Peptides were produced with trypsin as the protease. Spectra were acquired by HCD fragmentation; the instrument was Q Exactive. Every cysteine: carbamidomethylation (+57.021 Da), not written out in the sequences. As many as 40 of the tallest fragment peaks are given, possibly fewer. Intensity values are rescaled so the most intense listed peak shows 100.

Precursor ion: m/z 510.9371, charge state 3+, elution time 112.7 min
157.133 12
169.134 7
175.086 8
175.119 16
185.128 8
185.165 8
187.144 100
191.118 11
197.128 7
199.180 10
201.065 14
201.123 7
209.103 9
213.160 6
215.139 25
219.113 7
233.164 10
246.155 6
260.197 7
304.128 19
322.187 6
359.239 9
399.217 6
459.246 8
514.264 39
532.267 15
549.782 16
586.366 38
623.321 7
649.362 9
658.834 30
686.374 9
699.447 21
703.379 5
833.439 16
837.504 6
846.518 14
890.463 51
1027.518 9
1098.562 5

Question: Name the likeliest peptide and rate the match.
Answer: TLAFAHGFNIHFR, 99%

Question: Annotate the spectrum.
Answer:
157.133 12 LA-CO internal
169.134 7 n/a
175.086 8 n/a
175.119 16 y1
185.128 8 LA internal
185.165 8 n/a
187.144 100 a2
191.118 11 AF-CO internal
197.128 7 b2-H2O
199.180 10 n/a
201.065 14 n/a
201.123 7 n/a
209.103 9 AH internal
213.160 6 n/a
215.139 25 b2
219.113 7 AF internal
233.164 10 n/a
246.155 6 n/a
260.197 7 n/a
304.128 19 n/a
322.187 6 y2
359.239 9 n/a
399.217 6 n/a
459.246 8 y3
514.264 39 y8++
532.267 15 n/a
549.782 16 y9++
586.366 38 n/a
623.321 7 y10++
649.362 9 n/a
658.834 30 y11++
686.374 9 y5
699.447 21 n/a
703.379 5 n/a
833.439 16 y6
837.504 6 n/a
846.518 14 n/a
890.463 51 y7
1027.518 9 y8
1098.562 5 y9

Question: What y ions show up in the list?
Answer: y1, y2, y3, y5, y6, y7, y8, y9, y10 and y11.